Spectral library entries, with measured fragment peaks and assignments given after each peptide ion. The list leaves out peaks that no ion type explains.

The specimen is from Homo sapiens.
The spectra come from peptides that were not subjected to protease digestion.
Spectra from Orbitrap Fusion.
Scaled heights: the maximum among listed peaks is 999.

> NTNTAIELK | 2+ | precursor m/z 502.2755
102.0549 : 190 immonium E
129.1024 : 571 y1-H2O
130.0865 : 355 y1-NH3
147.1128 : 664 y1
188.1033 : 694 a2
198.0874 : 245 b2-H2O
199.0715 : 201 b2-NH3
216.0982 : 909 b2
260.1971 : 999 y2
287.1353 : 324 internal NTA
314.1714 : 237 internal AIE
371.2289 : 842 y3-H2O
389.2397 : 550 y3
415.2191 : 220 internal TAIE
573.3606 : 692 y5
674.4093 : 855 y6
770.4421 : 166 y7-H2O
771.4262 : 346 y7-NH3
788.4528 : 923 y7
872.4669 : 136 y8-NH3
889.4995 : 147 y8
Posterior probability: 99%